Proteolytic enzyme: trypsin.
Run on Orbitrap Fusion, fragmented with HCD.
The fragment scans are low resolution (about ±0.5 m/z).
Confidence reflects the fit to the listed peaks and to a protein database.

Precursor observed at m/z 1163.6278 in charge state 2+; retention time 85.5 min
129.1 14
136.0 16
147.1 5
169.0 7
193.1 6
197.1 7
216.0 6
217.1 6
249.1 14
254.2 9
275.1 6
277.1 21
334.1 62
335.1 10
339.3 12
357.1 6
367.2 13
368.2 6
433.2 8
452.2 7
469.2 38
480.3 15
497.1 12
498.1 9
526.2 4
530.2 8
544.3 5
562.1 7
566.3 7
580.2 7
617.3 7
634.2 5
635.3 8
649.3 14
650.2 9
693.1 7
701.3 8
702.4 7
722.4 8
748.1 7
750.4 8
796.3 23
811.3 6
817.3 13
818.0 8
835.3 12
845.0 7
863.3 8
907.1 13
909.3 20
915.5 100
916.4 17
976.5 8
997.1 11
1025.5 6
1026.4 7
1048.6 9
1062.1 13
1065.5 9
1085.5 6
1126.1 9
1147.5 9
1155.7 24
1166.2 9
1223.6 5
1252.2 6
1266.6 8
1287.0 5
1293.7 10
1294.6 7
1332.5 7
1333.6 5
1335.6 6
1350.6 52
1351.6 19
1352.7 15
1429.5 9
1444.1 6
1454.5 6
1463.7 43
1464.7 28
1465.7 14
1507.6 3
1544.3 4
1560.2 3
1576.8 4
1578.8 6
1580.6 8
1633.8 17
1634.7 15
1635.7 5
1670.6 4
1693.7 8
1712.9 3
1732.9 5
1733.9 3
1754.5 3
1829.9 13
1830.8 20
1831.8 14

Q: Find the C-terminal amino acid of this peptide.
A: Lysine, written K.

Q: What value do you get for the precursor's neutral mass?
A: Computed: 2325.241 Da. Method: (m/z − 1.00728) × 2.

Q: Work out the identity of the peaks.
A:
147.1	y1
275.1	y2
433.2	y4
562.1	y5
649.3	y6
796.3	y7
909.3	y8
1065.5	y10
1293.7	y12
1350.6	y13
1463.7	y14
1576.8	y15
1633.8	y16
817.3	y16 2+
1732.9	y17
1829.9	y18
915.5	y18 2+
997.1	y19 2+
1025.5	y20 2+
277.1	b2
334.1	b3
497.1	b4
750.4	b7
863.3	b8
976.5	b9
1147.5	b11
129.1	y1-H2O
544.3	y5-H2O
1332.5	y13-H2O
249.1	a2
469.2	a4
566.3	a5
722.4	a7
835.3	a8
136.0	imm(Y)
1294.6	y12 isotope
1351.6	y13 isotope
1464.7	y14 isotope
1634.7	y16 isotope
1733.9	y17 isotope

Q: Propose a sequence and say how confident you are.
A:
#1 IYGYPVGIIGNNGVLFSESAKK, very high

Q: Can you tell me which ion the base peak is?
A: The peak at m/z 915.5 is assigned to y18 2+, which represents the last 18 residues (PVGIIGNNGVLFSESAKK), charge 2+.